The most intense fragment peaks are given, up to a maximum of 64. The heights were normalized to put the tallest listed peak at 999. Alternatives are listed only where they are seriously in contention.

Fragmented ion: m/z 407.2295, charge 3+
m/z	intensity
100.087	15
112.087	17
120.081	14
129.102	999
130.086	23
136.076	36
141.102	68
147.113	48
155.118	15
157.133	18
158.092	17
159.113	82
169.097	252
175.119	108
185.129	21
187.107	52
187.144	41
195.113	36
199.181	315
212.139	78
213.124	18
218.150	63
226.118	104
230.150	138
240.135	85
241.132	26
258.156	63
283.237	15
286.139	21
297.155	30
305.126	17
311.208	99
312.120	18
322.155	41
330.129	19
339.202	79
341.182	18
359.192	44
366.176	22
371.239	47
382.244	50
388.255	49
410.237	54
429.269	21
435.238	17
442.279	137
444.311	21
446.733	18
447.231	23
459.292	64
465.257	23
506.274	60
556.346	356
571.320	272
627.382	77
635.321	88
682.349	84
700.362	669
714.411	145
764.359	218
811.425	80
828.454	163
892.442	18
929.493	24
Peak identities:
  700.362 y_6-CH4SO
  199.181 a_2
  571.320 y_5-CH4SO
  764.359 y_6
  828.454 y_7-CH4SO
  714.411 b_6
  442.279 y_4-CH4SO
  175.119 y_1
  635.321 y_5
  258.156 y_2-CH4SO
  506.274 y_4
  371.239 y_3-CH4SO
  322.155 y_2
  446.733 y_7++
  305.126 y_2-NH3
  112.087 imm R-NH3
  435.238 y_3
  158.092 y_1-NH3
Likeliest peptide: LITKEEAIM[Oxidation]R
Reliability: 0.99
Modified residues: oxidation on M9; Calculated mass: 1218.6642 Da; Intensity explained: 41%; Bonds covered: 7 of 9; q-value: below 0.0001; Neutral mass: 1218.667 Da; Order not fixed by the main ion series: L1-T3
Apparently also in the isolation window: VSAPAGIAK (2+, m/z 407.25): y_1 147.113, b_2 187.107, y_2 218.150, y_4 388.255, y_5 459.292, y_6 556.346, y_7 627.382

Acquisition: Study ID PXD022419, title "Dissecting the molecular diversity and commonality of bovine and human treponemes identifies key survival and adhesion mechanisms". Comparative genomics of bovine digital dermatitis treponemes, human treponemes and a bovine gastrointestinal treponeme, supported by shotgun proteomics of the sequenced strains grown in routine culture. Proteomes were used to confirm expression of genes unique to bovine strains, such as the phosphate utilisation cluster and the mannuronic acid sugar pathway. Proteolytic enzyme: trypsin. Instrument for these spectra: Q Exactive.